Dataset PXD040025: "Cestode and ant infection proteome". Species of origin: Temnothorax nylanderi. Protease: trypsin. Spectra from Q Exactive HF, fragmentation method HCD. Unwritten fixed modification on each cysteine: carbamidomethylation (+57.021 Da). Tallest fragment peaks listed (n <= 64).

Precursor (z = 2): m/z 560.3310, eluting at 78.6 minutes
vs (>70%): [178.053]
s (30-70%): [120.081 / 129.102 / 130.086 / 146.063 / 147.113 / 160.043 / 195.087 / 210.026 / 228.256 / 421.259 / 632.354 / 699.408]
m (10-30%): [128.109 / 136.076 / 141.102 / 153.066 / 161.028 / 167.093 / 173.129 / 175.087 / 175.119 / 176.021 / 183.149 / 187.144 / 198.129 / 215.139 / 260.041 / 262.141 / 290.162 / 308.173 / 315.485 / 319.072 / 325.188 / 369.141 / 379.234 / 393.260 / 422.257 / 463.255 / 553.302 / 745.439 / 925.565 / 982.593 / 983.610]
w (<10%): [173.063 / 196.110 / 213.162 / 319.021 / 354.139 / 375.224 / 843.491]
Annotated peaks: {"147.113": "y1", "262.141": "y2", "375.224": "y3", "699.408": "y6", "925.565": "y8", "982.593": "y9", "195.087": "b2", "308.173": "b3", "421.259": "b4", "632.354": "b6", "745.439": "b7", "129.102": "y1-H2O", "130.086": "y1-NH3", "290.162": "b3-H2O", "167.093": "a2", "393.260": "a4", "325.188": "internal-IPN", "553.302": "internal-PNLLD"}
Possible peptides:
  HGLIPNLLDK [confident, 99%]
Mods: none
Monoisotopic mass: 1118.6448 Da
Precursor mass error: +2.4 ppm
Intensity explained: 42%
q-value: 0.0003